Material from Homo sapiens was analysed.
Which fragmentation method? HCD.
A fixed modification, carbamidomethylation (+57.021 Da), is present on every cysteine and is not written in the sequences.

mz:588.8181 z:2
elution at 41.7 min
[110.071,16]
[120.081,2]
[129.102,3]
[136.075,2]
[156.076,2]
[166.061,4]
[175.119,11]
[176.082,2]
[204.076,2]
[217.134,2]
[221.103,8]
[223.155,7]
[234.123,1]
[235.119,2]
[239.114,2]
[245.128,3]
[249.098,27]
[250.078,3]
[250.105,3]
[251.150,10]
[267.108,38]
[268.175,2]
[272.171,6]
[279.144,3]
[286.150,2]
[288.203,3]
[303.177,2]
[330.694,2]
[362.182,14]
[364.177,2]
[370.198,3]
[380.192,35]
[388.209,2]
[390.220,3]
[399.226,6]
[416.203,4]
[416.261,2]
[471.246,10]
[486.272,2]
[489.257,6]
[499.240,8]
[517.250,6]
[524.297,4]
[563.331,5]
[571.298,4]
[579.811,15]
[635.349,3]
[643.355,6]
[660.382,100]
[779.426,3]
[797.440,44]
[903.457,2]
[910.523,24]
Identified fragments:
660.382 y5
797.440 y6
267.108 b2
380.192 b3
249.098 b2-H2O
910.523 y7
110.071 immonium H
579.811 precursor-H2O++
362.182 b3-H2O
175.119 y1
251.150 internal-HL
499.240 b4-H2O
223.155 internal-HL-CO
517.250 b4
643.355 y5-NH3
399.226 y6++
489.257 a4
563.331 y4
524.297 y8++
245.128 internal-PF
416.261 y3
286.150 y2-NH3
303.177 y2
120.081 immonium F
330.694 y5++
239.114 a2
486.272 internal-PFLQ
235.119 internal-HP
217.134 internal-PF-CO
388.209 internal-HLH
What it could be:
1. EHLHPFLQR: confident, 99%
Modified residues: none | Elemental formula: C54H81N17O13 | Monoisotopic mass: 1175.6200 Da | Precursor error: +1.4 ppm | Organism: Homo sapiens | Neutral mass: 1175.622 Da